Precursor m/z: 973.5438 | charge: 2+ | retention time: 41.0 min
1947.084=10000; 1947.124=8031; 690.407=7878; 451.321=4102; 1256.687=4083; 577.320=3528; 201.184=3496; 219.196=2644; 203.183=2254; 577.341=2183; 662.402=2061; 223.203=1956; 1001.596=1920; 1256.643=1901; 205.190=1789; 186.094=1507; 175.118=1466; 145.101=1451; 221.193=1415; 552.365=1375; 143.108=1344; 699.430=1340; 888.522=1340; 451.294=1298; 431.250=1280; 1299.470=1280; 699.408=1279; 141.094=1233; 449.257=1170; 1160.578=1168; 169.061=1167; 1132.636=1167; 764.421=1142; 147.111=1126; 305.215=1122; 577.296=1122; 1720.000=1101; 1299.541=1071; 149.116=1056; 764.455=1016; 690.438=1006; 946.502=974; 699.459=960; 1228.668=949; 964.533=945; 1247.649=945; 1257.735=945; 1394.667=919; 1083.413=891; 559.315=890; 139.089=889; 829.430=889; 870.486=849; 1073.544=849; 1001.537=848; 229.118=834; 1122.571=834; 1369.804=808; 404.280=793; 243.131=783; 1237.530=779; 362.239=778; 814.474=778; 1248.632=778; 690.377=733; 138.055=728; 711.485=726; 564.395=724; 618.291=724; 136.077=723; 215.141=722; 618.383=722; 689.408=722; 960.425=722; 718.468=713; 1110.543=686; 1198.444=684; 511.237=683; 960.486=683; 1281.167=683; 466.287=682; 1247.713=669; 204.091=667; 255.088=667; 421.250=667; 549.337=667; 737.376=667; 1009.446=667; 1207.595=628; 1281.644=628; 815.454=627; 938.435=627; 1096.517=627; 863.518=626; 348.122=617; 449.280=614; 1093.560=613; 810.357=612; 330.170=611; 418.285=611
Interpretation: [+304.2054]-GSQLPTIMDFTK[+304.2054]
Match confidence: 0.99
PTMs: an iTRAQ 8-plex tag on the N-terminus and an iTRAQ 8-plex tag on K12 | Chemical formula: C73[13C]14H144N20[15N]2O25S | Calculated monoisotopic mass: 1945.0804 Da | Mass error: -3.8 ppm | Intensity explained: 26% | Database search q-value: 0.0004 | From protein: Vitellogenin domain-containing protein (APOB, A0ABI7X5H2) | Species: Felis catus | Order not fixed by the main ion series: S2-Q3, P5-T6
Assignments:
- 305.22: intact tag
- 362.24: b1
- 431.25: b2-18
- 451.32: y1
- 549.34: a3
- 552.37: y2
- 559.32: b3-18
- 577.32: b3
- 690.41: b4
- 699.43: y3
- 814.47: y4
- 870.49: b6-18
- 888.52: b6
- 964.53: parent-18(2+)
- 1001.60: b7
- 1132.64: b8
- 1247.65: b9
- 1256.69: y8

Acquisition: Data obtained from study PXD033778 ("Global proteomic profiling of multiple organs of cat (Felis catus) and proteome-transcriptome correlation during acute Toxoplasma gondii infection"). Organism of origin: Felis catus. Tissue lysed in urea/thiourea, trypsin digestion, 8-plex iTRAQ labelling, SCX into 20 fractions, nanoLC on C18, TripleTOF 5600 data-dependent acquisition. Experimental condition: time: 7 days post-infection. Proteins were subjected to digestion with trypsin. Analysis was carried out on TripleTOF 5600.